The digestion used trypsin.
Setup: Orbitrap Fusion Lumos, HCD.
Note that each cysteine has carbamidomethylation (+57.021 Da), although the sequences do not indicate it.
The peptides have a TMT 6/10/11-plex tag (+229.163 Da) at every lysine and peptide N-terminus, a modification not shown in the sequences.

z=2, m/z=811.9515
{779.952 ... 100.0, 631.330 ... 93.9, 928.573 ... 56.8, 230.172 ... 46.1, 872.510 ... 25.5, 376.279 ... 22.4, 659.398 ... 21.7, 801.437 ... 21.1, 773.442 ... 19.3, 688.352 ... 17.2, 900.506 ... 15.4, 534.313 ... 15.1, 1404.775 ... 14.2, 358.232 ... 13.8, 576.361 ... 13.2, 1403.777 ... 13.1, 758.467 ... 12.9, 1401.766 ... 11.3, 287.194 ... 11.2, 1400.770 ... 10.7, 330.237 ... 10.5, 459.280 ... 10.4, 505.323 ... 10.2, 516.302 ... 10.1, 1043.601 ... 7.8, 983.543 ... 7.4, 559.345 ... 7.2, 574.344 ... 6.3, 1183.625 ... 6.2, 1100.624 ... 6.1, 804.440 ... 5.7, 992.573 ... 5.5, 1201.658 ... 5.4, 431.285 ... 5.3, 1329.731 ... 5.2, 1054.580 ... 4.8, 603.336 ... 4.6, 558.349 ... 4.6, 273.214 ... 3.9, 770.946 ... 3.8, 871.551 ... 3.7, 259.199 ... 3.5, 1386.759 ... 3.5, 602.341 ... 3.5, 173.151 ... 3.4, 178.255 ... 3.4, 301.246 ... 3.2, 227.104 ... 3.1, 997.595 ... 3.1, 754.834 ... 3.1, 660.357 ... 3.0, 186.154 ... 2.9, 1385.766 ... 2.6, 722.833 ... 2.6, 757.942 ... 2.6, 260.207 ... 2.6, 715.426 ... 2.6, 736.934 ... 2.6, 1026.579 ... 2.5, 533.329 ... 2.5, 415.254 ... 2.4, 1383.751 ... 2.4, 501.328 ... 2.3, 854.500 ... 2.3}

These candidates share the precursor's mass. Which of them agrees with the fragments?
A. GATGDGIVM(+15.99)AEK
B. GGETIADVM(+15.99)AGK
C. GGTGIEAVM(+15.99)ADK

Answer: A
Count the b and y ions that match: 12 for A, 2 for B and 2 for C.

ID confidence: 99%
Interpreted peaks:
| m/z | ion |
|---|---|
| 230.172 | intact tag |
| 259.199 | a1 |
| 287.194 | b1 |
| 330.237 | a2 |
| 358.232 | b2 |
| 376.279 | y1 |
| 431.285 | a3 |
| 459.280 | b3 |
| 505.323 | y2 |
| 516.302 | b4 |
| 558.349 | y3-H2O |
| 576.361 | y3 |
| 603.336 | a5 |
| 631.330 | b5 |
| 659.398 | y4-CH4SO |
| 660.357 | a6 |
| 688.352 | b6 |
| 758.467 | y5-CH4SO |
| 773.442 | a7 |
| 779.952 | precursor-CH4SO(2+) |
| 801.437 | b7 |
| 871.551 | y6-CH4SO |
| 872.510 | a8 |
| 900.506 | b8 |
| 928.573 | y7-CH4SO |
| 983.543 | b9-CH4SO |
| 992.573 | y7 |
| 1043.601 | y8-CH4SO |
| 1054.580 | b10-CH4SO |
| 1100.624 | y9-CH4SO |
| 1183.625 | b11-CH4SO |